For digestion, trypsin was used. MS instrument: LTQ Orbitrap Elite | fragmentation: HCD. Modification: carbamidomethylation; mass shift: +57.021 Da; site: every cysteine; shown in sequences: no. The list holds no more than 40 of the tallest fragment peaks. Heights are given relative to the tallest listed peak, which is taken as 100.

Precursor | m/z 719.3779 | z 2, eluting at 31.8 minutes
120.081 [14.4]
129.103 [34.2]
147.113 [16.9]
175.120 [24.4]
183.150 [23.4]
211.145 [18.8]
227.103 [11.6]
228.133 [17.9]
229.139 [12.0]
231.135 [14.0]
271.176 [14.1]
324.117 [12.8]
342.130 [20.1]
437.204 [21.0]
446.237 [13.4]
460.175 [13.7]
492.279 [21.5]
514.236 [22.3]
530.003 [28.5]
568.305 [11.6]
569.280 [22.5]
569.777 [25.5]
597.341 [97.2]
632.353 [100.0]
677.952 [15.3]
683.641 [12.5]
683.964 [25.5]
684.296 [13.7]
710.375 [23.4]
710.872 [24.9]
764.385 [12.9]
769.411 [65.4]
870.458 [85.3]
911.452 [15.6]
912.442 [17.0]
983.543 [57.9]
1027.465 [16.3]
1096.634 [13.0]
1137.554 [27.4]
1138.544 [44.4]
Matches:
- Q[Deamidated]DPILTHPVFNR (prob. 0.99)
Modified residues: deamidation on Q1
Chemical formula: C65H100N18O19
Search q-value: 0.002
Precursor neutral mass: 1436.741 Da
Residues the ladder does not order: Q1-D2, P8-N11
Peak labels:
imm. F: 120.081
y1: 175.120
int. PI-CO: 183.150
int. PI: 211.145
b3-H2O: 324.117
b3: 342.130
b4-H2O: 437.204
y8 2+: 492.279
b5: 568.305
y10 2+: 597.341
y5: 632.353
precursor-H2O 2+: 710.375
precursor-NH3 2+: 710.872
y6: 769.411
y7: 870.458
y8: 983.543
y9: 1096.634